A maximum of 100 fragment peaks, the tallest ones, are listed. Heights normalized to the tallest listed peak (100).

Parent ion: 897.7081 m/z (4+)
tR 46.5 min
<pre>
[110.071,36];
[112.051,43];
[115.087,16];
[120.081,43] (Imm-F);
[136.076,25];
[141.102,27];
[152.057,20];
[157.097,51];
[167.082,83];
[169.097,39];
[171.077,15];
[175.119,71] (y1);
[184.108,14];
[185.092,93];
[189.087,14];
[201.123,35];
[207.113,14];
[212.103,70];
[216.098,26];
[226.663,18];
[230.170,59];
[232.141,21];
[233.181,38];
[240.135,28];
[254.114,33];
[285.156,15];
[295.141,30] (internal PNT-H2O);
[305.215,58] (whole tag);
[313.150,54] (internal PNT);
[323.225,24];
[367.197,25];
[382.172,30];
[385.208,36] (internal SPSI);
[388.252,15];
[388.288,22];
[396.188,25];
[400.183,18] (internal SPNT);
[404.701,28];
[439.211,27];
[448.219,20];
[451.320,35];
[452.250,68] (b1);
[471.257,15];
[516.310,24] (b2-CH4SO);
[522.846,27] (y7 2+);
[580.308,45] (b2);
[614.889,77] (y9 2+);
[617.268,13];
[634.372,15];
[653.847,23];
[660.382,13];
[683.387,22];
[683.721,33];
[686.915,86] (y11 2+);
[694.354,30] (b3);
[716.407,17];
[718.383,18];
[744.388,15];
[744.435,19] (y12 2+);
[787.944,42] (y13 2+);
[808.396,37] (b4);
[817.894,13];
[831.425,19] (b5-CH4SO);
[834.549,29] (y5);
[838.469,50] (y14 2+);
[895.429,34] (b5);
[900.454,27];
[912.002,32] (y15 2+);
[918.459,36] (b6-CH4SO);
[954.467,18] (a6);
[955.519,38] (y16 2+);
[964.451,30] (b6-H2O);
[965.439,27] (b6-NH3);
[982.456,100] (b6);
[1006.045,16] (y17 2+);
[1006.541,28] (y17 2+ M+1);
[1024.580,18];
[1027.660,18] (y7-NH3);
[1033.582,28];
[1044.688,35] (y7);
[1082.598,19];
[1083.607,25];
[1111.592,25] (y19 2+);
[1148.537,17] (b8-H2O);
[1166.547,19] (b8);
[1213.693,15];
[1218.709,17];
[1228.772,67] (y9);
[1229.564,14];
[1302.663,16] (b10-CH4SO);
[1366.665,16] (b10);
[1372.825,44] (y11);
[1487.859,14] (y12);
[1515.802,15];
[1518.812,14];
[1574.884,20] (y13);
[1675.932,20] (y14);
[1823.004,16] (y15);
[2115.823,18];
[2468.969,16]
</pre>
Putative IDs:
  [TMTpro]-M[Oxidation]QNNSSPSISPNTSFTSDGSPSPLGGIK[TMTpro]R: near certain
Chemical formula: C139[13C]14H249N39[15N]4O53S
Calculated mass: 3586.8183 Da
Precursor error: -4.2 ppm
Explained intensity: 51%
Source protein: 5'-3' exoribonuclease 2 (XRN2, Q9H0D6)
Residues: 466-494
Neutral mass: 3586.803 Da

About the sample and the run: The specimen is from Homo sapiens. The sample: strain: LNCaP; material: nuclear lysate. The sample was digested using trypsin. MS2 spectra: HCD, acquired on Orbitrap Exploris 480.